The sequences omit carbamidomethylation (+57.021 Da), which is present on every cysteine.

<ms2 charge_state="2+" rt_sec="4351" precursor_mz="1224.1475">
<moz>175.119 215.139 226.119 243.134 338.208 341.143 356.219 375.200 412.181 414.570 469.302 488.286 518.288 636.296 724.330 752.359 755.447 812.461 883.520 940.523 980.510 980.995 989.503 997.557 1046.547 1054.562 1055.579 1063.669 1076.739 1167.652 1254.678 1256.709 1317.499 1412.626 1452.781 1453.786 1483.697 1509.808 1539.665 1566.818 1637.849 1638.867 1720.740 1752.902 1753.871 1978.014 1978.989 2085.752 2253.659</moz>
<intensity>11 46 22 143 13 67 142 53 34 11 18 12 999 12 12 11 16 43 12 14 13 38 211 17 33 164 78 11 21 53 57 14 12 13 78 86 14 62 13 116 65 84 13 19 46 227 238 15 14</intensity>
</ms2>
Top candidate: ELLLPQDAGGPTSLGGGAGGPLLAER picked at isotope +1
Reliability: 85%
Competing matches: another sequence or form (confidence 15%)
Explained intensity: 52%
Source protein: Zinc finger and BTB domain-containing protein 10 (ZBTB10, Q96DT7)
Position in protein: 93-118
Organism: Homo sapiens
Residues whose order the peaks leave open: E1-L2, P5-Q6, P11-T12, G17-A18, G20-L22, A24-E25
Ion assignments: 175.12: y1 | 215.14: a2 | 226.12: int. PQ | 243.13: b2 | 338.21: b3-H2O | 341.14: int. PQD | 356.22: b3 | 375.20: y3 | 412.18: int. PQDA | 469.30: b4 | 488.29: y4 | 755.45: y7 | 812.46: y8 | 940.52: y10 | 980.51: y11-NH3 | 981.00: y22-NH3++ | 989.50: y22++ | 997.56: y11 | 1054.56: y12 | 1167.65: y13 | 1254.68: y14 | 1452.78: y16 | 1453.79: y16 isotope | 1509.81: y17 | 1566.82: y18 | 1637.85: y19 | 1752.90: y20 | 1978.01: y22

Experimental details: This sample is of Homo sapiens origin. For digestion, trypsin was used. Tandem mass spectra were obtained by HCD.